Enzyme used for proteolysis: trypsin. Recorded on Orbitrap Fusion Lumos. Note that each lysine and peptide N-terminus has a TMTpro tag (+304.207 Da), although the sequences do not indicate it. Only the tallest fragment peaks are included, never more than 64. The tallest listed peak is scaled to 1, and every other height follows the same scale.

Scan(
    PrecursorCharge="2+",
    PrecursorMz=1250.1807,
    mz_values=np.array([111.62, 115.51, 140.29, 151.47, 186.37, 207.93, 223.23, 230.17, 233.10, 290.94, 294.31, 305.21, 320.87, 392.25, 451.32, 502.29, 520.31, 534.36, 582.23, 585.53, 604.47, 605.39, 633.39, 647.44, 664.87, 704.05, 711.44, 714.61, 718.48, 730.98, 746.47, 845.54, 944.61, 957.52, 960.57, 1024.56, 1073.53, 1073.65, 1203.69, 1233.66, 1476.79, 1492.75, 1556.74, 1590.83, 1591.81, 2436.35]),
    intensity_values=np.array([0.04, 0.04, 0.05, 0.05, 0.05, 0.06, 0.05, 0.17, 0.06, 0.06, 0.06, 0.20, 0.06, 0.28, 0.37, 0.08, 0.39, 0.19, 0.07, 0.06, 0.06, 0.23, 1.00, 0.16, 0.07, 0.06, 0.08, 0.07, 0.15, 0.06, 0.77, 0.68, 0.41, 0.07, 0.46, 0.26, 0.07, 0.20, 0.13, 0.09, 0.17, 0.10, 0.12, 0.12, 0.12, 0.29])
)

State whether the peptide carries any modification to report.
Yes. Present: oxidation on M16.

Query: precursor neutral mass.
2498.347 Da = 2 × (m/z − 1.00728).

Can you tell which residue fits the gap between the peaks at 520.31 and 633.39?
Measured gap 113.08 versus residue mass 113.08: a match to leucine or isoleucine (L/I).

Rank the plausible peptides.
SQLIVVEEGSEPSELM(ox)K (firm)

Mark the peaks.
451.32 y1, 711.44 y3, 1024.56 y6, 392.25 b1, 520.31 b2, 633.39 b3, 746.47 b4, 845.54 b5, 944.61 b6, 1073.65 b7, 534.36 y2-CH4SO, 647.44 y3-CH4SO, 960.57 y6-CH4SO, 1233.66 y9-CH4SO, 502.29 b2-H2O, 605.39 a3, 718.48 a4, 305.21 intact tag

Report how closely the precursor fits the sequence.
The calculated m/z is 1250.1790, so the error is +1.3 ppm.

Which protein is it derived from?
Scinderin (Scin, Q60604), residues 206 to 222.